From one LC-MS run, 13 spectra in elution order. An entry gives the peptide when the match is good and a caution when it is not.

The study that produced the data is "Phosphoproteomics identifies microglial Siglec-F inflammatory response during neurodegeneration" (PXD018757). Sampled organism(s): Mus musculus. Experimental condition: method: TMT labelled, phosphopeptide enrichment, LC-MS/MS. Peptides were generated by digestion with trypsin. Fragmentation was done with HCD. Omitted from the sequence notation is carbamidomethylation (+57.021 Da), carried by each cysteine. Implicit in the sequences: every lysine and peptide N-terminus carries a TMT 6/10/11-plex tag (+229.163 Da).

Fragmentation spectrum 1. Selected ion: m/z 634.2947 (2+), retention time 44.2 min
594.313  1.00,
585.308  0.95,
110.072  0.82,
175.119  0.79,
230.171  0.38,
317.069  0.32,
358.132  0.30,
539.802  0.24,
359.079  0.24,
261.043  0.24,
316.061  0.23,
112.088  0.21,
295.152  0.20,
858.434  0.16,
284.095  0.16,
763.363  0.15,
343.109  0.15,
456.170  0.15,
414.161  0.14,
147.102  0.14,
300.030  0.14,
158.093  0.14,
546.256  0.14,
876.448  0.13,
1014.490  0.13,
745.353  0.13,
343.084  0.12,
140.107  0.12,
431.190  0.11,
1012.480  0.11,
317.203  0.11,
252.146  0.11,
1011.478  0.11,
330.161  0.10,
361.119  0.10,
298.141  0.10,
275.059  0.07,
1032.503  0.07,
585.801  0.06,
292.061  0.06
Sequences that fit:
- SCS(ph)AAGLHR | 0.90
Marked peaks:
110.07 → H immonium
112.09 → R-17 immonium
158.09 → y1-17
175.12 → y1
230.17 → intact tag
295.15 → y2-17
317.20 → b1
546.26 → b3-98
585.31 → precursor-98^2+
745.35 → b6-98
858.43 → b7-98

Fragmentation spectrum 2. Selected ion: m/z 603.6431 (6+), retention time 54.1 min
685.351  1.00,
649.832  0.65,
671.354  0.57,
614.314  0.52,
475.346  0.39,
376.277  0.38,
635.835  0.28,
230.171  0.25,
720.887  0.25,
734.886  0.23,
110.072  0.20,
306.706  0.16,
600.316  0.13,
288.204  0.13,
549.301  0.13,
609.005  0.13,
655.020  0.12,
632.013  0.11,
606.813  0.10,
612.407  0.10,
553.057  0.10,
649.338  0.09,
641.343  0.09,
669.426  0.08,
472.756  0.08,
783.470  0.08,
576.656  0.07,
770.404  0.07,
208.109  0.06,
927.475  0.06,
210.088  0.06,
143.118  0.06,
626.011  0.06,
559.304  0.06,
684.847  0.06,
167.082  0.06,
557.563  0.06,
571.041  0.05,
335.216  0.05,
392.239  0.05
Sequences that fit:
- GEATAERPGEAAVASS(ph)PSKANGQENGHVK | 0.60
- GEATAERPGEAAVASSPS(ph)KANGQENGHVK | 0.20
- GEATAERPGEAAVAS(ph)SPSKANGQENGHVK | 0.10
Marked peaks for the first candidate:
110.07 → H immonium
230.17 → intact tag
306.71 → y3^2+
335.22 → y4^2+
376.28 → y1
392.24 → y5^2+
472.76 → b7^2+
475.35 → y2
549.30 → y8^2+
612.41 → y3
614.31 → b10^2+
641.34 → b5-18
649.83 → b11^2+
669.43 → y4
685.35 → b12^2+
734.89 → b13^2+
770.40 → b14^2+
783.47 → y5
927.48 → b7-17

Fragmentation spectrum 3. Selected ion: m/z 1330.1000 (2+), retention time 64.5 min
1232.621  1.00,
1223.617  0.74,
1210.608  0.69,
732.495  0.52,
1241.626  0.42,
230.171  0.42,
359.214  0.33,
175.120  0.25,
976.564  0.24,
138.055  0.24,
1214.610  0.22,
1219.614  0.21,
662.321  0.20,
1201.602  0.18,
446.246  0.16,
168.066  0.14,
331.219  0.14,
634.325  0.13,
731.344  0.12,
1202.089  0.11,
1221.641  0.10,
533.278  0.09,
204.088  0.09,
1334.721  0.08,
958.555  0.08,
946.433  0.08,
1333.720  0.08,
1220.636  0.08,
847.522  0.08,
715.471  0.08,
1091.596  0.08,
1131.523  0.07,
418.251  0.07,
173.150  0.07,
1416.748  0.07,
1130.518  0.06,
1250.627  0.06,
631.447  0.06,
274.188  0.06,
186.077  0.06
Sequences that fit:
- ESSES(ph)TNTT(ph)IEDEDTKVR | 0.40
- ESSEST(ph)NTT(ph)IEDEDTKVR | 0.20
- ESSESTNT(ph)T(ph)IEDEDTKVR | 0.15
- ESSES(ph)TNT(ph)TIEDEDTKVR | 0.10
Marked peaks for the first candidate:
175.12 → y1
230.17 → intact tag
274.19 → y2
331.22 → a1
359.21 → b1
418.25 → a2
446.25 → b2
533.28 → b3
631.45 → y3
634.33 → a4
662.32 → b4
715.47 → y4-17
731.34 → b5-98
732.50 → y4
847.52 → y5
946.43 → b7-98
958.56 → y6-18
976.56 → y6
1091.60 → y7
1220.64 → y8
1221.64 → y8 13C
1333.72 → y9
1334.72 → y9 13C
1416.75 → y10-98

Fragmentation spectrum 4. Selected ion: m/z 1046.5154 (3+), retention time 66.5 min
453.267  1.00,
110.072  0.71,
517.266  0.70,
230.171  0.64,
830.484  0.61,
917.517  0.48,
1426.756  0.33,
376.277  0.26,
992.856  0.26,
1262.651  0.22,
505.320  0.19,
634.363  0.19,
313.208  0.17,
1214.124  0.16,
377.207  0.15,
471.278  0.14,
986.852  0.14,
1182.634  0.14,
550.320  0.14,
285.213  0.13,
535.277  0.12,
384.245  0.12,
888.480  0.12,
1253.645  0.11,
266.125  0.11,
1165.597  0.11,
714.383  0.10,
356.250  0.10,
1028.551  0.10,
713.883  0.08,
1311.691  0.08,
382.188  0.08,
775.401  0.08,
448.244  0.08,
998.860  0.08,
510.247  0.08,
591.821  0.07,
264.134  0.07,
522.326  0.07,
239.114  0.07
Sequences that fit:
- M(ox)AS(ph)PPPSGPPSAAHTPFHQSPVEEK | 0.50
- M(ox)ASPPPS(ph)GPPSAAHTPFHQSPVEEK | 0.20
- M(ox)ASPPPSGPPSAAHT(ph)PFHQSPVEEK | 0.15
- M(ox)ASPPPSGPPS(ph)AAHTPFHQSPVEEK | 0.05
Marked peaks for the first candidate:
110.07 → H immonium
230.17 → intact tag
239.11 → int HT
266.13 → int HQ
376.28 → y1
377.21 → b1
382.19 → int PFH
384.25 → b2-64
448.24 → b2
505.32 → y2
510.25 → int PFHQ
517.27 → b3-98
591.82 → y8^2+
634.36 → y3
713.88 → y10^2+
714.38 → y10^2+ 13C
830.48 → y5
917.52 → y6
1028.55 → y7-17
1182.63 → y8
1253.65 → y22-17^2+
1311.69 → y9-18
1426.76 → y10

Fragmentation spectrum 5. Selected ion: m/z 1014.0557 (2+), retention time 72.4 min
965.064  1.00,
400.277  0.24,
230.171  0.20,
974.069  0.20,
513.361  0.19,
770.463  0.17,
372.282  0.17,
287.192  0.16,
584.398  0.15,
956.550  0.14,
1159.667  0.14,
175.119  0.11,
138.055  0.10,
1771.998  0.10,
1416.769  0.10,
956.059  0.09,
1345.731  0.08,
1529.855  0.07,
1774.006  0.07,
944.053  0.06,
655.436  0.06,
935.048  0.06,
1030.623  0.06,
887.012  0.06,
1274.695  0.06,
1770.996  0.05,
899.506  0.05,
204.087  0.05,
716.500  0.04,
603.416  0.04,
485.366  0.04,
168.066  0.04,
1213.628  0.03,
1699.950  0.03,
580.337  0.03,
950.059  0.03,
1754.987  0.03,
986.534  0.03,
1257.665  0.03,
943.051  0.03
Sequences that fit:
- GILAADESTGS(ph)IAKR | 0.55
- GILAADEST(ph)GSIAKR | 0.40
- GILAADES(ph)TGSIAKR | 0.05
Marked peaks for the first candidate:
175.12 → y1
230.17 → intact tag
287.19 → b1
372.28 → a2
400.28 → b2
485.37 → a3
513.36 → b3
580.34 → y9-98^2+
584.40 → b4
603.42 → y3
655.44 → b5
716.50 → y4
770.46 → b6
899.51 → b7
965.06 → precursor-98^2+
986.53 → b8
1030.62 → y8-98
1159.67 → y9-98
1213.63 → b11-98
1274.70 → y10-98
1345.73 → y11-98
1416.77 → y12-98
1529.86 → y13-98

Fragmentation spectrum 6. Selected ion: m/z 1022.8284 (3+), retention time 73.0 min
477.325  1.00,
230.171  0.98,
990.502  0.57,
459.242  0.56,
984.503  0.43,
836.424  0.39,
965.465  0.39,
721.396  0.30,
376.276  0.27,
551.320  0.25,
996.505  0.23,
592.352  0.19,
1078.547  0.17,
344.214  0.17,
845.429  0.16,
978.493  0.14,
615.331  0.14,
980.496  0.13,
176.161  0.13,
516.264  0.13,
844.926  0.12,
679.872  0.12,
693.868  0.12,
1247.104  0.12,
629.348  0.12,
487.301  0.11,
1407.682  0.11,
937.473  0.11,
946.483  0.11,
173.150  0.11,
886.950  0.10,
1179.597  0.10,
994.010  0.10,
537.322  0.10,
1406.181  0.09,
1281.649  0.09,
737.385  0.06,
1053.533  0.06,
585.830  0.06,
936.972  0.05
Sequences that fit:
- NDGVKES(ph)SESTNTTIEDEDTK | 0.85
- NDGVKESS(ph)ESTNTTIEDEDTK | 0.15
Marked peaks for the first candidate:
230.17 → intact tag
344.21 → b1
376.28 → y1
459.24 → b2
477.33 → y2
516.26 → b3
551.32 → b6^2+
585.83 → b7-98^2+
592.35 → y3
615.33 → b4
629.35 → b8-98^2+
693.87 → b9-98^2+
721.40 → y4
737.39 → b10-98^2+
836.42 → y5
844.93 → b12-98^2+
845.43 → b12-98^2+ 13C
965.47 → y6
1078.55 → y7
1179.60 → y8

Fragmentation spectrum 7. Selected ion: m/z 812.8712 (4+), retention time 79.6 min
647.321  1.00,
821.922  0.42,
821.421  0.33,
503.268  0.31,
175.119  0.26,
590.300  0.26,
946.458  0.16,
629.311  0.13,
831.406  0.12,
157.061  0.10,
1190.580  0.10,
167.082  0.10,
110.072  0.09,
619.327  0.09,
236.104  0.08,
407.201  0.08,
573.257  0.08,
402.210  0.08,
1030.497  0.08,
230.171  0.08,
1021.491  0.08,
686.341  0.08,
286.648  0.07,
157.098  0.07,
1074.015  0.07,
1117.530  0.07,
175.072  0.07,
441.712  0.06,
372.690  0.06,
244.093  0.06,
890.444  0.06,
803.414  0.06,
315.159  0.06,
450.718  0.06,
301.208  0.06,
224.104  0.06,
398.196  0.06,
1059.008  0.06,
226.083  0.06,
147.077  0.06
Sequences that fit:
- ASDSGPSSSSSSSSS(ph)PPRTPFPYITCHR | 0.30
- ASDSGPSS(ph)SSSSSSSPPRTPFPYITCHR | 0.20
- ASDSGPSSS(ph)SSSSSSPPRTPFPYITCHR | 0.10
- ASDSGPSSSS(ph)SSSSSPPRTPFPYITCHR | 0.05
- another sequence or form | 0.35
Marked peaks for the first candidate:
110.07 → H immonium
147.08 → int SS-28
157.06 → int SS-18
175.07 → int SS
175.12 → y1
230.17 → intact tag
301.21 → b1
503.27 → b3
573.26 → y4
590.30 → b4
619.33 → a5
629.31 → b5-18
647.32 → b5
686.34 → y5
803.41 → a7
821.42 → y13^2+
821.92 → y13^2+ 13C
831.41 → b7
946.46 → y7
1190.58 → y9

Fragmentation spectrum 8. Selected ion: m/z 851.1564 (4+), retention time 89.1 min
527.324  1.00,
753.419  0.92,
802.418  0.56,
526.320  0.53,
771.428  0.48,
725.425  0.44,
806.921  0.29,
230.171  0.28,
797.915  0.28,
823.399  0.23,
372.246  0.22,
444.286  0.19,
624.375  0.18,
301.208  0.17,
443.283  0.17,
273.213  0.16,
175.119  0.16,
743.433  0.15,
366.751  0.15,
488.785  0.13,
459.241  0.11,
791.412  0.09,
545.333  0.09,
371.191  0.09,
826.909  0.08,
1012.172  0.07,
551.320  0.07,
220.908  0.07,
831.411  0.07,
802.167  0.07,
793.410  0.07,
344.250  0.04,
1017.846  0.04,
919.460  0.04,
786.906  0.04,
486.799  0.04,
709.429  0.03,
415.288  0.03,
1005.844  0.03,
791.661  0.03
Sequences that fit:
- NDGVKES(ph)S(ph)ESTNTTIEDEDTKVR | 0.10
- NDGVKESS(ph)ES(ph)TNTTIEDEDTKVR | 0.10
- NDGVKES(ph)SES(ph)TNTTIEDEDTKVR | 0.05
- NDGVKESSES(ph)TNT(ph)TIEDEDTKVR | 0.05
- another sequence or form | 0.70
Marked peaks for the first candidate:
175.12 → y1
230.17 → intact tag
366.75 → y4^2+
459.24 → b2
486.80 → b5^2+
488.79 → y6^2+
551.32 → b6^2+

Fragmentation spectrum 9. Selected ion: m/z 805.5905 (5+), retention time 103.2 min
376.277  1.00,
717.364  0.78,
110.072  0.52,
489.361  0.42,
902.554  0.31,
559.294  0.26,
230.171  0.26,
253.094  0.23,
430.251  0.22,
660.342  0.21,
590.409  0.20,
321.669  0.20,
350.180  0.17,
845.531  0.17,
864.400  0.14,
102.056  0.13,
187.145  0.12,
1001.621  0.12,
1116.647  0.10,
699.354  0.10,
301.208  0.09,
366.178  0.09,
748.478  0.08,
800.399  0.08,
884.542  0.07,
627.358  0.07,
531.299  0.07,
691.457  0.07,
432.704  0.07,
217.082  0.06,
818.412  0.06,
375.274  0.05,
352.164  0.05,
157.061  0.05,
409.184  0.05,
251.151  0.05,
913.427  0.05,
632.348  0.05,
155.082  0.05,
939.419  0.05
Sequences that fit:
- AEETGM(ox)SSEDDGLPRS(ph)PPEM(ox)SLLHDVGPGTTIK | 0.40
- AEETGM(ox)S(ph)SEDDGLPRSPPEM(ox)SLLHDVGPGTTIK | 0.25
- AEETGM(ox)SS(ph)EDDGLPRSPPEM(ox)SLLHDVGPGTTIK | 0.25
- AEETGM(ox)SSEDDGLPRSPPEM(ox)S(ph)LLHDVGPGTTIK | 0.10
Marked peaks for the first candidate:
102.06 → E immonium
110.07 → H immonium
155.08 → int GP
217.08 → int SE
230.17 → intact tag
251.15 → int LH
253.09 → int HD
301.21 → b1
352.16 → int HDV
366.18 → int LHD
376.28 → y1
409.18 → int HDVG
430.25 → b2
489.36 → y2
531.30 → a3
559.29 → b3
590.41 → y3
627.36 → y10^2+
632.35 → a4
660.34 → b4
691.46 → y4
699.35 → b5-18
717.36 → b5
748.48 → y5
800.40 → b6-64
845.53 → y6
864.40 → b6
884.54 → y7-18
902.55 → y7
1001.62 → y8
1116.65 → y9

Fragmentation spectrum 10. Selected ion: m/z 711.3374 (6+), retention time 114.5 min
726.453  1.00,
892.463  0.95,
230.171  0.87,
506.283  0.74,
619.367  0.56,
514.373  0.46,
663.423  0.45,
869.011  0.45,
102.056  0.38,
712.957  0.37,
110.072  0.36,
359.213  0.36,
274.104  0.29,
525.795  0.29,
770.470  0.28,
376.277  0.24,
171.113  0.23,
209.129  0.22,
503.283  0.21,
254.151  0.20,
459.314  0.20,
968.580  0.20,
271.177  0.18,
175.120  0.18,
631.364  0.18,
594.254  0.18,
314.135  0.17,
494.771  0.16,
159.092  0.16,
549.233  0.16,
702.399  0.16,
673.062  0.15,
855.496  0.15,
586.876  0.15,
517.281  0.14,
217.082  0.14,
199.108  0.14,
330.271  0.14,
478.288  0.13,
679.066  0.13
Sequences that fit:
- EFITGDVEPTDAES(ph)AWHSENEEEDKLAGDM(ox)K | 0.20
- EFITGDVEPTDAESAWHS(ph)ENEEEDKLAGDM(ox)K | 0.20
- EFITGDVEPT(ph)DAESAWHSENEEEDKLAGDM(ox)K | 0.20
- another sequence or form | 0.40
Marked peaks for the first candidate:
102.06 → E immonium
110.07 → H immonium
159.09 → W immonium
230.17 → intact tag
274.10 → int TGD
314.14 → int PTD
359.21 → b1
376.28 → y1
459.31 → y2-64
478.29 → a2
506.28 → b2
619.37 → b3
631.36 → y4-64
702.40 → b4-18
892.46 → b6

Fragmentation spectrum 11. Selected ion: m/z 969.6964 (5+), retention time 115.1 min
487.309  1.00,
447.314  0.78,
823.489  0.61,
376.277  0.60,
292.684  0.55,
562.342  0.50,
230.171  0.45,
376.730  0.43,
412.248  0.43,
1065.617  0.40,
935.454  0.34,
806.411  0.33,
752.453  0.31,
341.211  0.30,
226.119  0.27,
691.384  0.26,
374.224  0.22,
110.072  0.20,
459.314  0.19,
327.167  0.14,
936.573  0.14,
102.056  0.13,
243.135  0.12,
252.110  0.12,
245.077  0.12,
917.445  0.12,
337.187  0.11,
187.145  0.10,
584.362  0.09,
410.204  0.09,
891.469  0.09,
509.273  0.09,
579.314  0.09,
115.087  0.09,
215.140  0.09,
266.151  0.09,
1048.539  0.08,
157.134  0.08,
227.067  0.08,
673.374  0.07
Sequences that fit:
- GSLPPAALEPQTTVIHNPVDGIKES(ph)SDSTNTTIEDEDAK | 0.15
- GSLPPAALEPQTTVIHNPVDGIKESS(ph)DSTNTTIEDEDAK | 0.15
- GSLPPAALEPQTTVIHNPVDGIKESSDS(ph)TNTTIEDEDAK | 0.15
- GSLPPAALEPQTT(ph)VIHNPVDGIKESSDSTNTTIEDEDAK | 0.10
- another sequence or form | 0.45
Marked peaks for the first candidate:
102.06 → E immonium
110.07 → H immonium
187.15 → int TI-28
215.14 → int TI
226.12 → int PQ
227.07 → int ED-18
230.17 → intact tag
243.14 → int LE
245.08 → int ED
252.11 → int HN
266.15 → int PPA
327.17 → int PQT
337.19 → y4-18^2+
374.22 → b2
376.28 → y1
447.31 → y2
459.31 → a3
487.31 → b3
562.34 → y3
579.31 → int PPAALE
584.36 → b4
673.37 → y4-18
691.38 → y4
752.45 → b6
806.41 → y5
823.49 → b7
917.45 → y6-18
935.45 → y6
936.57 → b8
1048.54 → y7
1065.62 → b9

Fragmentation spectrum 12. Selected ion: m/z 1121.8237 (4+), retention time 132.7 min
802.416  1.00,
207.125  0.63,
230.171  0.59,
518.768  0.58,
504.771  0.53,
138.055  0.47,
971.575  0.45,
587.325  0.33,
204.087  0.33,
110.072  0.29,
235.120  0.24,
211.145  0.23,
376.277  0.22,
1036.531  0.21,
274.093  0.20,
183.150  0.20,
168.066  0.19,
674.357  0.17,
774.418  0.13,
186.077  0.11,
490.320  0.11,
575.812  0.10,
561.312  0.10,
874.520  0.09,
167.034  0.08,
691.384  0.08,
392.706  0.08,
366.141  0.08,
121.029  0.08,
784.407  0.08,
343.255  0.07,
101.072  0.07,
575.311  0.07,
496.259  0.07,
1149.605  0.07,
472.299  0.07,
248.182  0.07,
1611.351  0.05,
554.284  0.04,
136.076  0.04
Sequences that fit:
- IEDSQPHIPLIDDTDLEEDAALKQNSS(ph)PPSSLNK | 0.60
- IEDSQPHIPLIDDTDLEEDAALKQNS(ph)SPPSSLNK | 0.15
- IEDSQPHIPLIDDT(ph)DLEEDAALKQNSSPPSSLNK | 0.10
Marked peaks for the first candidate:
101.07 → Q immonium
110.07 → H immonium
183.15 → int IP-28
207.13 → int PH-28
211.15 → int IP
230.17 → intact tag
235.12 → int PH
343.26 → b1
376.28 → y1
472.30 → b2
490.32 → y2
518.77 → b7^2+
554.28 → int PLIDD
575.31 → b8^2+
575.81 → b8^2+ 13C
587.33 → b3
674.36 → b4
774.42 → a5
784.41 → b5-18
802.42 → b5
874.52 → y6
971.58 → y7
1036.53 → b7
1149.61 → b8

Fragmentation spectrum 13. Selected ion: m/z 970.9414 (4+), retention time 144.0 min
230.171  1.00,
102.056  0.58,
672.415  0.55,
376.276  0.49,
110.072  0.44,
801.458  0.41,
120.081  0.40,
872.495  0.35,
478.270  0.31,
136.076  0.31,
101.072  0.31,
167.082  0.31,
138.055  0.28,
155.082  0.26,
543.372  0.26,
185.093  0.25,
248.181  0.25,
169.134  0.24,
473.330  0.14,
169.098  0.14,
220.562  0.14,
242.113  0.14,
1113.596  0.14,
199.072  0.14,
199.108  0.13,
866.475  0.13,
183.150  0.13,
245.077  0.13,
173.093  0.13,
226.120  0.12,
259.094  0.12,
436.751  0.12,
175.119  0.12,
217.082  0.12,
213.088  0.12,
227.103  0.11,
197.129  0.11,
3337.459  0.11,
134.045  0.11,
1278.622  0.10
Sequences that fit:
- LTVEEAT(ph)ASVSEGGGLQGISMKDSDEEDEEDD | 0.40
- LTVEEATAS(ph)VSEGGGLQGISMKDSDEEDEEDD | 0.05
- another sequence or form | 0.55
Marked peaks for the first candidate:
101.07 → Q immonium
102.06 → E immonium
134.05 → y1
230.17 → intact tag
543.37 → b3
672.42 → b4
801.46 → b5
872.50 → b6
1113.60 → b9-98